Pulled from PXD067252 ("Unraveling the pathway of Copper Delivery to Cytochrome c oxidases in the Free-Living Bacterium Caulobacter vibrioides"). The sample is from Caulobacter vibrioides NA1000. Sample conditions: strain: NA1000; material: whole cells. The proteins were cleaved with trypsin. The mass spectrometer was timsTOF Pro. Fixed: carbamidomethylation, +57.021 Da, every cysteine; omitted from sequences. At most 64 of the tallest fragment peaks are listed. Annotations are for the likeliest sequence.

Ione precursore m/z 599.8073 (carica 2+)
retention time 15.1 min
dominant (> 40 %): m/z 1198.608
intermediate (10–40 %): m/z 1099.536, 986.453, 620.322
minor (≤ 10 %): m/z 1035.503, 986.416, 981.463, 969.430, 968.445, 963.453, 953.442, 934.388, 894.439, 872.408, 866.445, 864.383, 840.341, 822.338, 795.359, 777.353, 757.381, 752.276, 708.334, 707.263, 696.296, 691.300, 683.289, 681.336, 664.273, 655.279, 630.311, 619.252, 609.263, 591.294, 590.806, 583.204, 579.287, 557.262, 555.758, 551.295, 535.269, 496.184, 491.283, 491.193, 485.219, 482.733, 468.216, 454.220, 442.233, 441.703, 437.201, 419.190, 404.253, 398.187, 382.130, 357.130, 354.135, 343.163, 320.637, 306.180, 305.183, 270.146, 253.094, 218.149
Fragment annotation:
y2 +AK: 218.149
y3 +S: 305.183
y4 +V: 404.253
y5 +S: 491.283
y6 +E: 620.322
y7 +H: 757.381
y8 +D: 872.408
y9 +N: 986.453
y10 +L: 1099.536
b4: 442.233
b5 +H: 579.287
b6 +E: 708.334
b7 +S: 795.359
b7++: 398.187
b8 +V: 894.439
b9 +S: 981.463
y9-H2O: 968.445
y9-NH3: 969.430
y9-NH3++: 485.219
b6-NH3: 691.300
b7-H2O: 777.353
b9-H2O: 963.453
a5: 551.295
parent-H2O++: 590.806
parent-NH3++: 591.294
parent: 1198.608
DH internal: 253.094
LND internal: 343.163
Sequence: VLNDHESVSAK, 99%
Modified residues: none | Formula: C50H83N15O19 | Calculated monoisotopic mass: 1197.5990 Da | Mass error: +0.9 ppm | Matched intensity: 78% | Taxon: Caulobacter vibrioides | Order not fixed by the main ion series: A10-K11